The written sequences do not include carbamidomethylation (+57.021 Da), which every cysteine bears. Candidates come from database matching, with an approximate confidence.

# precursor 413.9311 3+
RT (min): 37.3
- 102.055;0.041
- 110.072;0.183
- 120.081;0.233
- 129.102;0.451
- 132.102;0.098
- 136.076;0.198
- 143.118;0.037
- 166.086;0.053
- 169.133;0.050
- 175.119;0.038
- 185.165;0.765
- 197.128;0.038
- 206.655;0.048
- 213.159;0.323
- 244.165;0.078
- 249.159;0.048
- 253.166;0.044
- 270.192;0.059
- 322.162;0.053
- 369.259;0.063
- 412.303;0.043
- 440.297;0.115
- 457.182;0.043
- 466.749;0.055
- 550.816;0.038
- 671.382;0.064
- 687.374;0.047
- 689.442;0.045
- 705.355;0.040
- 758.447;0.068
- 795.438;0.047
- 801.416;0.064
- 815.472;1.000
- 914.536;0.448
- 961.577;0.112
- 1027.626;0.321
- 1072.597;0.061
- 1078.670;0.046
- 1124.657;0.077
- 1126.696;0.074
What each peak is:
244.165 y2
758.447 y7
815.472 y8
914.536 y9
1027.626 y10
1126.696 y11
213.159 b2
129.102 y1-H2O
185.165 a2
270.192 internal-RI
Candidate peptides: {"IVLVGGSTRIPK": "90%", "LVLVGGSTRIPK": "10%"}
Leucine and isoleucine cannot be told apart here.
Modified residues: none; Calculated monoisotopic mass: 1238.7711 Da; Precursor mass error: +0.3 ppm; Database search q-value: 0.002

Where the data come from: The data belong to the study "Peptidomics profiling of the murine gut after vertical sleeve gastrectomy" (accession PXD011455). The sample was obtained from Mus musculus. Sample conditions: extract: 80% acetonitrile supernatant, HLB solid phase extraction, reduced and alkylated peptides. These peptides were analyzed without prior protease digestion. Instrument | Q Exactive.